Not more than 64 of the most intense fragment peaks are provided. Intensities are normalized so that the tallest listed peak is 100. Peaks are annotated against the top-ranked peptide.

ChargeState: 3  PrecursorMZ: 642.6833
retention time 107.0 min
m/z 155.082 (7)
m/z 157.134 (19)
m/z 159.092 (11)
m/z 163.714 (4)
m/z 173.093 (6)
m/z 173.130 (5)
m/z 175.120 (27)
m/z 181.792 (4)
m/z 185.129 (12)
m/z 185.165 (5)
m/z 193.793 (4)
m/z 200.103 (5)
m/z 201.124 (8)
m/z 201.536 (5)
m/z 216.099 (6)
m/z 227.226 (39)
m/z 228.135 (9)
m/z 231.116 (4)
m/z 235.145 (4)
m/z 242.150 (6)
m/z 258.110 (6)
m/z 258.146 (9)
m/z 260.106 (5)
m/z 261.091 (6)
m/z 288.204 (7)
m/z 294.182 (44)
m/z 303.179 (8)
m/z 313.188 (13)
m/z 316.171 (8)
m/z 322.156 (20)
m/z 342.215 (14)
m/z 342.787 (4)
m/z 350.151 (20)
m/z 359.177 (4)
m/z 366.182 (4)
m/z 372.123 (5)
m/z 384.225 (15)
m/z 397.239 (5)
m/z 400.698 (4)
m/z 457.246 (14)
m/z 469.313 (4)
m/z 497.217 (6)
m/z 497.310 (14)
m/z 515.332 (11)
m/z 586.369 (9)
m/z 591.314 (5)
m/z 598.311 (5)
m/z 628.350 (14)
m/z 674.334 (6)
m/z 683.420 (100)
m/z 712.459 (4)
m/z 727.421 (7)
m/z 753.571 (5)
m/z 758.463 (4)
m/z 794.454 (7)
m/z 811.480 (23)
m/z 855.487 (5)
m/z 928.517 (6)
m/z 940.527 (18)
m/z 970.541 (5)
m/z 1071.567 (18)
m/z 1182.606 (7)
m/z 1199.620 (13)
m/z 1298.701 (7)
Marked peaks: y1 = 175.120 | y2 = 288.204 | y4 = 515.332 | y5 = 586.369 | y6 = 683.420 | y6++ = 342.215 | y7 = 811.480 | y8 = 940.527 | y9 = 1071.567 | y10 = 1199.620 | y11 = 1298.701 | b2 = 185.129 | b3 = 313.188 | b4 = 384.225 | b5 = 497.310 | b6 = 628.350 | b7 = 727.421 | y7-NH3 = 794.454 | y10-NH3 = 1182.606 | y10-H2O++ = 591.314 | a2 = 157.134 | a5 = 469.313 | internal QA = 200.103 | internal VQ = 228.135 | internal MV = 231.116 | internal LQ = 242.150 | internal EQ = 258.110 | internal QM = 260.106 | internal ME = 261.091 | internal ALM = 316.171 | internal MVQ = 359.177
Candidate peptides:
1. ALQALMVQMEQPANLLR - confident, 99%
PTMs: none
Elemental formula: C83H144N24O24S2
Theoretical neutral mass: 1925.0227 Da
Precursor error: +2.8 ppm
Explained intensity: 59%
Backbone bonds with an ion: 14 of 16
From protein: Eukaryotic translation initiation factor 4 gamma 1a isoform X1 (eif4g1a, A0A8M3B020)
Location: 1568-1584
Taxon: Danio rerio
Measured neutral mass: 1925.028 Da
Termini: one end was not made by the enzyme
Residues the ladder does not order: A1-L2, N14-L15

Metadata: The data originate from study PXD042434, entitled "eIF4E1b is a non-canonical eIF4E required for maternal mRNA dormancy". Sample species: Danio rerio. Proteolysis was carried out with trypsin. Fragmentation by HCD.